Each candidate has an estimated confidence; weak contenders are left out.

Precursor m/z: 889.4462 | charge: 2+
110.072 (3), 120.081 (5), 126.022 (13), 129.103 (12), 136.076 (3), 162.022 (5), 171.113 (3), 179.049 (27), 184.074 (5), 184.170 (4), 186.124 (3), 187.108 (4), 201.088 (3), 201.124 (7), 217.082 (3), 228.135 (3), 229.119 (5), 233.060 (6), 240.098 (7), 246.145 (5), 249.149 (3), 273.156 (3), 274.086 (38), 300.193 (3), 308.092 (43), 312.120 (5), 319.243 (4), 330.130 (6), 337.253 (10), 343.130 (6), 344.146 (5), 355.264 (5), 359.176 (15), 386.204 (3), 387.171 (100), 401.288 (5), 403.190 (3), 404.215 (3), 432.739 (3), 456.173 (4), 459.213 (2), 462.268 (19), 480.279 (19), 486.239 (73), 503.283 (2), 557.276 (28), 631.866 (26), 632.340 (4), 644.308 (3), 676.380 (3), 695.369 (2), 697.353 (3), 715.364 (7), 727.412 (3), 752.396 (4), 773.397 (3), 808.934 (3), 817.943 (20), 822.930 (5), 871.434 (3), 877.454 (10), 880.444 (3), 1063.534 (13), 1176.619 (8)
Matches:
- (+42.01)-ASESGKLWGGRFVGAVD: high
Modifications: acetylation on the N-terminus | Mass error: -0.9 ppm | Matched intensity: 11% | Bond coverage: 7 of 16 | Source protein: Argininosuccinate lyase (Asl, Q91YI0) | Location: 2-18
Peak annotations: 1063.534: y10; 877.454: y9; 1176.619: y11; 715.364: b7; 330.130: b3; 312.120: b3-H2O; 120.081: imm. F; 822.930: b16++; 456.173: b5-H2O; 201.088: b2; 773.397: b15++; 697.353: b7-H2O; 880.444: precursor-H2O++

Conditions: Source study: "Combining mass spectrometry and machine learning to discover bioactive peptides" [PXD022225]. The sample is from Mus musculus. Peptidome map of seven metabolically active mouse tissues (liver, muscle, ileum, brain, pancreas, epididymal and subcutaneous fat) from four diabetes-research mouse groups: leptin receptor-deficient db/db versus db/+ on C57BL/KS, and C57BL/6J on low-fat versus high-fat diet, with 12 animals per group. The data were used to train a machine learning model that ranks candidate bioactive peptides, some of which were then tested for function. No protease digestion was performed before the peptides were measured. Fragmentation technique: HCD.